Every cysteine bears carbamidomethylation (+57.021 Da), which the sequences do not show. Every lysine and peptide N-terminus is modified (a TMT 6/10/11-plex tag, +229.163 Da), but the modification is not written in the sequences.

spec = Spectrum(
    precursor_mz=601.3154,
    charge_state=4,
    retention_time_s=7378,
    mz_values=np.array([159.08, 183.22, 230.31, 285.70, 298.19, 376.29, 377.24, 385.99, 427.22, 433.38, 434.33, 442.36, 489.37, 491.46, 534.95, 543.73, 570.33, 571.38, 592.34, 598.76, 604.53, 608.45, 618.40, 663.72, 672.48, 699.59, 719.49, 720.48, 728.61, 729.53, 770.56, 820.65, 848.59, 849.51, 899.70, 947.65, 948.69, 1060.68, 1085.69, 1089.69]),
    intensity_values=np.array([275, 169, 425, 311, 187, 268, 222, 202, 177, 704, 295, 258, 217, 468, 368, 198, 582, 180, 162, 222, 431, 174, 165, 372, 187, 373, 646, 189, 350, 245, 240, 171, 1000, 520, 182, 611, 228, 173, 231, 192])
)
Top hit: FNIDEVLQEWEAEHGK
Confidence in the match: confident
Runners-up: none found
Calculated mass: 2401.2320 Da; Share of listed intensity explained: 62%; Backbone bonds with an ion: 13 of 15; Order not shown by the fragments: F1-N2, Q8-E9
Fragment assignments:
ion	m/z
imm. W	159.08
y1	376.29
y5^2	385.99
y2	433.38
b2	491.46
y3	570.33
y3 M+1	571.38
b3	604.53
y4	699.59
b4	719.49
b4 M+1	720.48
y10^2	728.61
y5	770.56
b5	848.59
b5 M+1	849.51
y6	899.70
b6	947.65
b6 M+1	948.69
b7	1060.68
y7	1085.69

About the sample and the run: The analysed material came from Homo sapiens. The protease used was trypsin. These are HCD spectra acquired on Orbitrap Fusion. Fragment masses are of low resolution, good to about 0.5 m/z.